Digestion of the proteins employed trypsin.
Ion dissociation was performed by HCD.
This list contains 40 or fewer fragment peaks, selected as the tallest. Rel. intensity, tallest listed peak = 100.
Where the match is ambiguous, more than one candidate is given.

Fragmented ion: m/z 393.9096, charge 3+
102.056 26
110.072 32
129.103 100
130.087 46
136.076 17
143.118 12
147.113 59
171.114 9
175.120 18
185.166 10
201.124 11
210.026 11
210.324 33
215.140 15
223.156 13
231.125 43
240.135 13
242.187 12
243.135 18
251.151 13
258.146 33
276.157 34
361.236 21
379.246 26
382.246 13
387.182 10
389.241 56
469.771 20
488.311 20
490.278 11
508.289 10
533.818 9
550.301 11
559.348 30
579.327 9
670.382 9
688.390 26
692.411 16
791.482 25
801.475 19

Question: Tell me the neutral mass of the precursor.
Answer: By the relation M = (m/z − 1.00728) × 3, M is 1178.707 Da.

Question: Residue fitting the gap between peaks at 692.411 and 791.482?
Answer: Peak-to-peak difference 99.071; matches valine (V), residue mass 99.068.

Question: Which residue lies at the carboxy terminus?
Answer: It is lysine (K).

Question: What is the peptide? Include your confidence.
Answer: LKHIEAVLEK
Confidence: secure, 99%

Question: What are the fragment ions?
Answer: {"102.056": "immonium E", "110.072": "immonium H", "129.103": "y1-H2O", "130.087": "y1-NH3", "143.118": "AV-CO internal", "147.113": "y1", "171.114": "AV internal", "215.140": "IE-CO internal", "223.156": "HI-CO internal", "242.187": "b2", "243.135": "IE internal", "251.151": "HI internal", "258.146": "y2-H2O", "276.157": "y2", "361.236": "b3-H2O", "379.246": "b3", "389.241": "y3", "469.771": "y8(2+)", "488.311": "y4", "508.289": "KHIE internal", "533.818": "y9(2+)", "559.348": "y5", "670.382": "y6-H2O", "688.390": "y6", "692.411": "b6", "791.482": "b7", "801.475": "y7"}

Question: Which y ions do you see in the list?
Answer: y1, y2, y3, y4, y5, y6, y7, y8 and y9.

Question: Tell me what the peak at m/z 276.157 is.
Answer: m/z 276.157 corresponds to y2, i.e. the last 2 residues (EK), charge 1+.